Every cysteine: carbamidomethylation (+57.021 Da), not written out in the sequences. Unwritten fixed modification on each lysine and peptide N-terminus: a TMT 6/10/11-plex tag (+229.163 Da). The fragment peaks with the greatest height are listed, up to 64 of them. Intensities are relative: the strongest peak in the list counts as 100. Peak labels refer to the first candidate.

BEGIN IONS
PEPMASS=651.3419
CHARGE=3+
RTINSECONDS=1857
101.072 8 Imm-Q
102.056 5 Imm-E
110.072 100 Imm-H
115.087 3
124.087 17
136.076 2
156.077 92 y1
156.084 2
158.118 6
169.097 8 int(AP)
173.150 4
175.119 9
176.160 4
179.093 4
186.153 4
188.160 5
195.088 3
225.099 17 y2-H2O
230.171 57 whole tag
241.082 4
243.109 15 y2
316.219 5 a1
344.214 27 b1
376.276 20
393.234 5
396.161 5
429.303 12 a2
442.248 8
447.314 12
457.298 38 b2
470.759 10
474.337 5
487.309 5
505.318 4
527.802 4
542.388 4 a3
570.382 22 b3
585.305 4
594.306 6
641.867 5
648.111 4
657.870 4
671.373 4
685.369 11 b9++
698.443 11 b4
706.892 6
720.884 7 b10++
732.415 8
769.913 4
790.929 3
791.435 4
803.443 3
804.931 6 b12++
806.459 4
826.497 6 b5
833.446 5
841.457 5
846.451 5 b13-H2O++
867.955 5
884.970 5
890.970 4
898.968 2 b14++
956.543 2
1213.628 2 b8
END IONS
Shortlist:
1. NLLQQEEERAPATSH - 0.99
Explained intensity: 66%
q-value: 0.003
Precursor neutral mass: 1951.004 Da

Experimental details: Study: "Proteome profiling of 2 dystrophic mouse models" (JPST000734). Organism(s): Mus musculus. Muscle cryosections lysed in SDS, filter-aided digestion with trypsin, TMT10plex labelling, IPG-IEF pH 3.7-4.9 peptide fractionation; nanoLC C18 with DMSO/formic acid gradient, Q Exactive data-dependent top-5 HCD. Sample conditions: strain: C57BL/6 background; material: tibialis anterior muscle; health: mixed: healthy and Duchenne muscular dystrophy models; time: 16 weeks of age; multiplexed genotypes: wild type, mdx, mdx52 (3 mice each); fraction: IEF fraction 71. Cleavage enzyme: trypsin. Mass spectrometer Q Exactive, fragmentation HCD.